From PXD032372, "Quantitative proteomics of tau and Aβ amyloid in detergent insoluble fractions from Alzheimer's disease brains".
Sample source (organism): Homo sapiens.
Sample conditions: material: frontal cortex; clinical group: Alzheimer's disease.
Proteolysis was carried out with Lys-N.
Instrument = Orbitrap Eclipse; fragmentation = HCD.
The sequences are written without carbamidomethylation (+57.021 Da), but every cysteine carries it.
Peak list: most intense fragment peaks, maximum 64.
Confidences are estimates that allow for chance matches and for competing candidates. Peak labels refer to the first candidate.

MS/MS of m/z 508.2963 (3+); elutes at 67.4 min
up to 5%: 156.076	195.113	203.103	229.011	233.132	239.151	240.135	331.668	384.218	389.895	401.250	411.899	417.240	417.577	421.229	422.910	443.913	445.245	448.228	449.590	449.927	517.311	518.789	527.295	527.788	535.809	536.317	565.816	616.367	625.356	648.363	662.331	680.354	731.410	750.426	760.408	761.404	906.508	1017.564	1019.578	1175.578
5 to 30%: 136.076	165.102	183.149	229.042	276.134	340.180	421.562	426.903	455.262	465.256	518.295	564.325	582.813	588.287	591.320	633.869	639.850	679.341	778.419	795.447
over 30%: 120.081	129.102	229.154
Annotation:
y2	229.154
y11²⁺	633.869
y11³⁺	422.910
b4	465.256
b4²⁺	233.132
b5	564.325
b6²⁺	340.180
b7	778.419
b8	906.508
b9²⁺	527.295
b10²⁺	591.320
b2-H2O	239.151
b2-NH3	240.135
b2-H2O²⁺	120.081
b4-NH3	448.228
b6-NH3²⁺	331.668
b7-H2O	760.408
b8-NH3²⁺	445.245
b9-H2O²⁺	518.295
b10-NH3²⁺	582.813
a7	750.426
FQ internal	276.134
KFQL internal	517.311
Candidate: KQAHVDVKFQLPI (high, 99%)
Mods: none
Chemical formula: C71H115N19O18
Calculated mass: 1521.8667 Da
Precursor error: +0.2 ppm
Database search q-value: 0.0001
Species: Homo sapiens
Precursor neutral mass: 1521.867 Da